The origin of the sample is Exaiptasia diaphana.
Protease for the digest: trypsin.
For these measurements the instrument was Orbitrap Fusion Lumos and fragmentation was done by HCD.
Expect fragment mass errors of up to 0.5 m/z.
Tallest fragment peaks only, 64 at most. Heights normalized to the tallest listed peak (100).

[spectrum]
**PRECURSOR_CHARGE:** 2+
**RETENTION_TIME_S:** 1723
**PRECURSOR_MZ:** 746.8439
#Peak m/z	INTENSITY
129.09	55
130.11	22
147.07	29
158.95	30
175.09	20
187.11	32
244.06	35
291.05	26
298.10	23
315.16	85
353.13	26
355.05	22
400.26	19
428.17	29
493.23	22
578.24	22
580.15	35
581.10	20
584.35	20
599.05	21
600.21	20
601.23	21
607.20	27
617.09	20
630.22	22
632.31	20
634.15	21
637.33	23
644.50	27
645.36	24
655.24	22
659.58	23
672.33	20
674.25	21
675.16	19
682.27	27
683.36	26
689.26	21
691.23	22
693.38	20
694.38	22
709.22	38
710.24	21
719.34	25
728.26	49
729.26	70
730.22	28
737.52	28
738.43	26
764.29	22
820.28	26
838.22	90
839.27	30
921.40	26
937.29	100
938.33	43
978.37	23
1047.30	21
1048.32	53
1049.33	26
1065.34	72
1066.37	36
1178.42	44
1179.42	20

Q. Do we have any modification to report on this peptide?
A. No modification to report.

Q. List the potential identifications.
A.
- ADQLQVEESSDGSK - 99%

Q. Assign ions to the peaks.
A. y1-H2O at 129.09; y1 at 147.07; a2 at 158.95; b2 at 187.11; y3 at 291.05; b3-NH3 at 298.10; b3 at 315.16; y7++ at 355.05; b4 at 428.17; y5 at 493.23; y6 at 580.15; b6-H2O at 637.33; b6 at 655.24; y7-H2O at 691.23; y7 at 709.22; y7 iso1 at 710.24; y8-H2O at 820.28; y8 at 838.22; y8 iso1 at 839.27; y9 at 937.29; y9 iso1 at 938.33; y10-NH3 at 1048.32; y10-NH3 iso1 at 1049.33; y10 at 1065.34; y10 iso1 at 1066.37; y11 at 1178.42; y11 iso1 at 1179.42

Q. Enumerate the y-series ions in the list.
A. y1, y3, y5, y6, y7, y8, y9, y10 and y11.

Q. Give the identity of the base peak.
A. That's y9 at m/z 937.29, in other words the last 9 residues (VEESSDGSK), charge 1+.

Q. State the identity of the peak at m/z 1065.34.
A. The signal at m/z 1065.34 is annotated y10: the last 10 residues (QVEESSDGSK), charge 1+.